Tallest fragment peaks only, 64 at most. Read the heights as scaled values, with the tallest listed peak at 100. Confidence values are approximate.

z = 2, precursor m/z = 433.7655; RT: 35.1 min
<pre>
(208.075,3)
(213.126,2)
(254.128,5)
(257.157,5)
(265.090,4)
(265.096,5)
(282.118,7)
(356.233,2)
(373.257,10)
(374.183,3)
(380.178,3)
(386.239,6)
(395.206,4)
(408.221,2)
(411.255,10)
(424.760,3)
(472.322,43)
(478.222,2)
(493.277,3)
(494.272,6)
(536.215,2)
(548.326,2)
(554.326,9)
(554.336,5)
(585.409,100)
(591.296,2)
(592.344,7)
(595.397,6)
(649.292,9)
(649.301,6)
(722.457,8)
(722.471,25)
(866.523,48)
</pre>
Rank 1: (cam)-SHLVVVR - 0.70; or SH(cam)LVVVR - 0.15
Measured neutral mass: 865.516 Da
Assigned peaks (top candidate): {"254.128": "a2+", "257.157": "y2-NH3+", "282.118": "b2+", "356.233": "y3-NH3+", "373.257": "y3+", "395.206": "b3+", "424.760": "parent-H2O++", "472.322": "y4+", "494.272": "b4+", "585.409": "y5+", "722.471": "y6+", "866.523": "parent+"}

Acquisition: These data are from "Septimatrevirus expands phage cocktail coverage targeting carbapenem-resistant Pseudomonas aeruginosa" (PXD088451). Protein digestion was performed with trypsin. Acquisition instrument: timsTOF HT.